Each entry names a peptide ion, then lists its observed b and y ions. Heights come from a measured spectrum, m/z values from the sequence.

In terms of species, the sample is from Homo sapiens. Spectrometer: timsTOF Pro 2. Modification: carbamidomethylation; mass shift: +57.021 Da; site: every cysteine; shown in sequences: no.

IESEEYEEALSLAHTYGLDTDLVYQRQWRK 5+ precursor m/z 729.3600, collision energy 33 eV
243.134 | 21 = b2
459.209 | 53 = b4
532.791 | 43 = y7^2+
582.325 | 54 = y8^2+
588.251 | 67 = b5
638.867 | 52 = y9^2+
696.381 | 57 = y10^2+
746.905 | 38 = y11^2+
751.314 | 100 = b6
804.418 | 25 = y12^2+
880.357 | 30 = b7
889.471 | 58 = y14^2+
971.003 | 42 = y15^2+
1009.400 | 67 = b8
1021.526 | 60 = y16^2+
1080.437 | 34 = b9
1090.056 | 38 = y17^2+
1125.574 | 23 = y18^2+
1184.029 | 47 = b21^2+
1282.174 | 23 = y21^2+

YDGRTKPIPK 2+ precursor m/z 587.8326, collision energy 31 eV
244.166 | 100 = y2
683.445 | 97 = y6
721.363 | 85 = b6
818.416 | 64 = b7
931.500 | 89 = b8

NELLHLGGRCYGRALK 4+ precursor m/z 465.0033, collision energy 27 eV
244.171 | 32 = y4^2+
260.197 | 65 = y2
389.216 | 56 = b7^2+
434.229 | 25 = y7^2+
470.261 | 60 = b4
569.301 | 100 = y10^2+
625.843 | 54 = y11^2+
694.372 | 46 = y12^2+
707.420 | 36 = y6
1080.573 | 33 = y9

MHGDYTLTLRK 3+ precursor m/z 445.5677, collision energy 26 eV
269.107 | 42 = b2
303.214 | 53 = y2
366.242 | 85 = y6^2+
416.298 | 46 = y3
441.155 | 34 = b4
517.346 | 100 = y4
533.798 | 55 = y9^2+
602.328 | 77 = y10^2+
604.218 | 51 = b5
630.430 | 57 = y5
705.266 | 56 = b6
731.477 | 34 = y6
894.541 | 44 = y7
1066.589 | 12 = y9

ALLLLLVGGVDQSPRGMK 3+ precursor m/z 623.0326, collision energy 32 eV
298.213 | 27 = b3
411.297 | 71 = b4
459.727 | 49 = y8^2+
509.261 | 100 = y9^2+
524.381 | 64 = b5
537.772 | 63 = y10^2+
566.282 | 93 = y11^2+
588.329 | 72 = y5
615.817 | 93 = y12^2+
637.465 | 49 = b6
672.359 | 62 = y13^2+
675.361 | 27 = y6
728.901 | 50 = y14^2+
736.533 | 27 = b7
785.443 | 59 = y15^2+
793.555 | 51 = b8
803.419 | 33 = y7
841.985 | 38 = y16^2+
918.446 | 49 = y8
1017.515 | 27 = y9
1074.536 | 27 = y10
1131.557 | 35 = y11
1230.626 | 29 = y12

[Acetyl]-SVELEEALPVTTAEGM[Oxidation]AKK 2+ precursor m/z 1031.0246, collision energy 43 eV
130.050 | 7 = b1
471.245 | 59 = b4
600.288 | 21 = b5
729.330 | 100 = b6
800.367 | 60 = b7
913.451 | 37 = b8
1148.598 | 56 = y11
1261.682 | 24 = y12

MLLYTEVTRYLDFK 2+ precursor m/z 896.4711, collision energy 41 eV
245.132 | 20 = b2
294.181 | 100 = y2
358.216 | 41 = b3
409.208 | 24 = y3
521.279 | 16 = b4
522.292 | 23 = y4
622.327 | 17 = b5
685.356 | 36 = y5
751.370 | 21 = b6
841.457 | 17 = y6
850.438 | 19 = b7
942.504 | 30 = y7
951.486 | 21 = b8
1041.573 | 19 = y8
1107.587 | 4 = b9
1170.615 | 16 = y9
1270.650 | 12 = b10
1271.663 | 13 = y10
1383.734 | 10 = b11
1434.726 | 12 = y11
1498.761 | 17 = b12
1547.810 | 8 = y12
1645.829 | 26 = b13